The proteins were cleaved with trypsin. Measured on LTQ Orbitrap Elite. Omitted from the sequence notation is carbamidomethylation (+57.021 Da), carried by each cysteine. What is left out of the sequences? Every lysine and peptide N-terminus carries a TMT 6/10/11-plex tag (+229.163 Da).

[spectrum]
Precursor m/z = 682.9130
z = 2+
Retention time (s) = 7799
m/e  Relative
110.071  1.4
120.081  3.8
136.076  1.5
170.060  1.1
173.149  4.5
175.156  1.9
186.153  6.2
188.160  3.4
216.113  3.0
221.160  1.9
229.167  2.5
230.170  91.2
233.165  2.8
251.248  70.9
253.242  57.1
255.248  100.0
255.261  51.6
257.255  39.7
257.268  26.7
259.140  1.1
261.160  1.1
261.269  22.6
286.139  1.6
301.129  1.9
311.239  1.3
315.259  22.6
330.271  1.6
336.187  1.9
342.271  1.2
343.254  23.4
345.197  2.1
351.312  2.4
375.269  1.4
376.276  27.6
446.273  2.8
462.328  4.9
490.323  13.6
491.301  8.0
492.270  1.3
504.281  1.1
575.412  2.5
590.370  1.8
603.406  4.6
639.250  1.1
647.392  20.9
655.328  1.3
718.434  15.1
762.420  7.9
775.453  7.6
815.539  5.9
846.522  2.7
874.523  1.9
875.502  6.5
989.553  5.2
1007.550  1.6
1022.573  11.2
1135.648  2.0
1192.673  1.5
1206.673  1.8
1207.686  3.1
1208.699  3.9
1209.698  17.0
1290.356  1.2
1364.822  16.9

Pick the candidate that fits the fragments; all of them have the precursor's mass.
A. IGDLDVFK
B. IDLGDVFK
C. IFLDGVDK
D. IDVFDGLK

Answer: C

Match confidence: 99%
Fragment annotation: {"376.276": "y1+", "491.301": "y2+", "590.370": "y3+", "647.392": "y4+", "762.420": "y5+", "875.502": "y6+", "1022.573": "y7+", "343.254": "b1+", "490.323": "b2+", "603.406": "b3+", "718.434": "b4+", "775.453": "b5+", "874.523": "b6+", "989.553": "b7+", "315.259": "a1+", "462.328": "a2+", "575.412": "a3+", "846.522": "a6+", "1364.822": "precursor+", "286.139": "internal-LDG", "120.081": "imm(F)", "230.170": "intact tag"}